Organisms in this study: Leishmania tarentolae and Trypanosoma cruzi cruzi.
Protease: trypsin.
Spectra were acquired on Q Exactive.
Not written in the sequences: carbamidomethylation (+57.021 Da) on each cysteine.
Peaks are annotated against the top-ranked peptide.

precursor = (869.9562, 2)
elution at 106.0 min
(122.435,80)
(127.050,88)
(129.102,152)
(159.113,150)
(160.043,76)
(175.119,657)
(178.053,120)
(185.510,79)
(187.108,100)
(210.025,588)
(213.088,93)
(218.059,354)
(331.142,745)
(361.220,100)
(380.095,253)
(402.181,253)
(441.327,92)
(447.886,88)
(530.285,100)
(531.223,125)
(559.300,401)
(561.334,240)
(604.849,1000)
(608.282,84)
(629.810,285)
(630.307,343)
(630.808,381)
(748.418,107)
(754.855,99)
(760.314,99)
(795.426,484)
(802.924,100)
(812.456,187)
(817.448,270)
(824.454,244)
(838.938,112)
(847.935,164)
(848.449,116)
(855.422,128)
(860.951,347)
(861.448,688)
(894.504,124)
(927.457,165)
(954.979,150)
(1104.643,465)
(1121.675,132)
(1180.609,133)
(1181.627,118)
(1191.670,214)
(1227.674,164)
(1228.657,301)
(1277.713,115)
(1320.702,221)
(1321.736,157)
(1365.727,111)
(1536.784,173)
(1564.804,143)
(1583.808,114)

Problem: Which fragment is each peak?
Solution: 175.12 is y(1)+ +R; 559.30 is y(4)+ +PWT; 812.46 is y(6)+ +PR; 1121.68 is y(9)+ +PLV; 561.33 is y(9)++; 604.85 is y(10)++ +S; 218.06 is b(2)+ +CG; 331.14 is b(3)+ +L; 402.18 is b(4)+ +A; 531.22 is b(5)+ +E; 927.46 is b(9)+; 1180.61 is b(11)+ +PR; 1564.80 is b(14)+ +PWT; 795.43 is y(6)-NH3+; 894.50 is y(7)-NH3+; 1104.64 is y(9)-NH3+; 1191.67 is y(10)-NH3+; 1320.70 is y(11)-NH3+; 860.95 is precursor-H2O++; 861.45 is precursor-NH3++

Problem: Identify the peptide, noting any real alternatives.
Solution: CGLAESPLVPRPWTR
Assignment confidence: almost certain, 99%

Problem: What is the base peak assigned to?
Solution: At m/z 604.849: y(10)++, corresponding to the last 10 residues (SPLVPRPWTR), charge 2+.

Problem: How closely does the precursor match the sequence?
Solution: By calculation the m/z is 869.9565, which means an error of -0.4 ppm.

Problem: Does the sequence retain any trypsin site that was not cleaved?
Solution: The peptide contains none.